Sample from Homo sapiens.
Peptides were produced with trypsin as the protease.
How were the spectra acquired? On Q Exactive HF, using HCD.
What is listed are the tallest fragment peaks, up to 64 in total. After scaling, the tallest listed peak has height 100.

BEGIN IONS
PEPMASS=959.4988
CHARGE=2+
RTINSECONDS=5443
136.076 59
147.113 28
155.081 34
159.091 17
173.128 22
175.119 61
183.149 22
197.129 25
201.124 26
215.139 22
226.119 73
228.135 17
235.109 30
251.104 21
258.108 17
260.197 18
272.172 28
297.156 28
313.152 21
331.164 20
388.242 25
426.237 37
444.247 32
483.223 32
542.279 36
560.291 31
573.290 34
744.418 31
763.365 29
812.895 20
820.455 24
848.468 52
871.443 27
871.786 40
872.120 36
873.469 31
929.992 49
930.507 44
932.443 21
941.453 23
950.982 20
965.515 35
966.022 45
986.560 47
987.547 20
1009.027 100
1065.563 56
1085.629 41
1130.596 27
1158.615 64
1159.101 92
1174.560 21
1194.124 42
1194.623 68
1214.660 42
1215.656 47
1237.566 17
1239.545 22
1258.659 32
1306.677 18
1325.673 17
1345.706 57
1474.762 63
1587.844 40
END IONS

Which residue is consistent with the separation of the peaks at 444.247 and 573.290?
Gap: 129.043 | Match: glutamate (E) | Residue mass: 129.043

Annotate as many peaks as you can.
y1 +K 147.113
y2 +L 260.197
y6 744.418
y7 +E 873.469
y8 +L 986.560
y9 +V 1085.629
y10 +E 1214.660
y11 +M 1345.706
y12 +E 1474.762
y13 +L 1587.844
b3 +DSK 331.164
b4 +L 444.247
b5 +E 573.290
b8 +MEV 932.443
b10 +LE 1174.560
b3-H2O 313.152
b4-H2O 426.237
p-NH3^2+ 950.982
y10 13C 1215.656

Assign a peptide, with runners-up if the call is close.
DSKLEMEVLENLQELK, probability 99%

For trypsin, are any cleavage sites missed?
1 missed: after K3.

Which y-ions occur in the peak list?
y1, y2, y6, y7, y8, y9, y10, y11, y12 and y13.

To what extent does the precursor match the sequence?
Theoretical m/z 959.4955; mass error +3.4 ppm.